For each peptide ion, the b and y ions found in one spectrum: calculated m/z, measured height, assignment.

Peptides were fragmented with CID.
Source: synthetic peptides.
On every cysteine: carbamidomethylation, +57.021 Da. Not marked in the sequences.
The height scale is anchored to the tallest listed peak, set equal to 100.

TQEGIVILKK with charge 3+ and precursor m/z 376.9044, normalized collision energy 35
147.113(3) "y1"
194.650(13) "y3²⁺"
230.114(27) "b2"
251.192(21) "y4²⁺"
275.208(5) "y2"
300.726(21) "y5²⁺"
357.268(5) "y6²⁺"
359.156(16) "b3"
385.779(16) "y7²⁺"
388.292(27) "y3"
416.178(18) "b4"
450.300(100) "y8²⁺"
491.800(2) "b9²⁺"
501.376(46) "y4"
514.329(30) "y9²⁺"
529.262(20) "b5"
600.444(11) "y5"
628.330(9) "b6"
741.414(2) "b7"

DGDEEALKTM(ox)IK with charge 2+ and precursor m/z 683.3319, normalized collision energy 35
260.197(3) "y2"
288.083(6) "b3"
407.232(6) "y3"
410.752(2) "y7²⁺"
417.125(4) "b4"
475.273(7) "y8²⁺"
480.219(1) "b9²⁺"
508.280(45) "y4"
539.794(39) "y9²⁺"
546.168(5) "b5"
553.737(2) "b10²⁺"
597.308(10) "y10²⁺"
610.279(1) "b11²⁺"
617.205(19) "b6"
625.818(100) "y11²⁺"
636.375(33) "y5"
730.289(15) "b7"
749.459(20) "y6"
820.496(30) "y7"
858.384(3) "b8"
949.539(14) "y8"
959.432(6) "b9"
1078.581(3) "y9"
1106.467(5) "b10"
1219.551(8) "b11"

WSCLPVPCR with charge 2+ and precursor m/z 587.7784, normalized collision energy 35
175.119(1) "y1"
274.119(6) "b2"
314.665(2) "y5²⁺"
432.202(48) "y3"
434.149(11) "b3"
451.223(6) "y7²⁺"
494.739(3) "y8²⁺"
531.271(6) "y4"
547.233(40) "b4"
628.324(100) "y5"
644.286(3) "b5"
741.408(12) "y6"
743.354(27) "b6"
840.407(1) "b7"
901.438(14) "y7"
988.470(3) "y8"
1000.438(2) "b8"